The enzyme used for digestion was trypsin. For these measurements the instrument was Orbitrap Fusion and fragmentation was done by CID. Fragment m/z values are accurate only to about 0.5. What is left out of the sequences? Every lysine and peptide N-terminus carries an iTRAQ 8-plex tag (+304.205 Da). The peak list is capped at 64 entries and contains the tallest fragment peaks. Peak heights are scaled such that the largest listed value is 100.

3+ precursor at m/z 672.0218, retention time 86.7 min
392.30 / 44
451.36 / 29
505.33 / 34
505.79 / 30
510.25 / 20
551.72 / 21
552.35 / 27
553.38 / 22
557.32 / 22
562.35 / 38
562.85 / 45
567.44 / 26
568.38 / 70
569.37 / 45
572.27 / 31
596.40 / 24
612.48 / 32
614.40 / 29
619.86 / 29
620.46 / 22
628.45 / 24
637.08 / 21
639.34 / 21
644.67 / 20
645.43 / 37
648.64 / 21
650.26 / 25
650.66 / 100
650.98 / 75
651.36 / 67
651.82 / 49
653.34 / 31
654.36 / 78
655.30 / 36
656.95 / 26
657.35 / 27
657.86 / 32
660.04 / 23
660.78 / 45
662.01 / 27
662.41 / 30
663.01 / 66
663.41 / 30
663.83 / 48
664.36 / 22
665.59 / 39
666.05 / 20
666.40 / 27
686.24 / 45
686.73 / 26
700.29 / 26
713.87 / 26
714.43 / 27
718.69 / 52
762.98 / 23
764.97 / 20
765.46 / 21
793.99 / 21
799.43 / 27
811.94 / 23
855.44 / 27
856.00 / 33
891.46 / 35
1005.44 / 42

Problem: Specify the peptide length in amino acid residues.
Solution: Number of residues: 15.

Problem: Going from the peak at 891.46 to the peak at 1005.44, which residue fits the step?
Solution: The residue matching the gap of 113.98 is asparagine (N), residue mass 114.04.

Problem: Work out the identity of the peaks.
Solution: {"392.30": "b1", "505.33": "y8^2", "551.72": "b8^2", "562.35": "y9^2", "619.86": "y10^2", "645.43": "b4", "657.86": "b10^2", "666.05": "parent-H2O^3", "700.29": "y5", "799.43": "y6", "811.94": "y14^2", "891.46": "b6", "1005.44": "b7"}

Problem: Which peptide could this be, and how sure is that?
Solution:
1. SPGVMDNPLVM[Oxidation]HQLR | strong, 95%

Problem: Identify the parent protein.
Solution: Myosin-7 (Myh7, P02564), residues 680 to 694.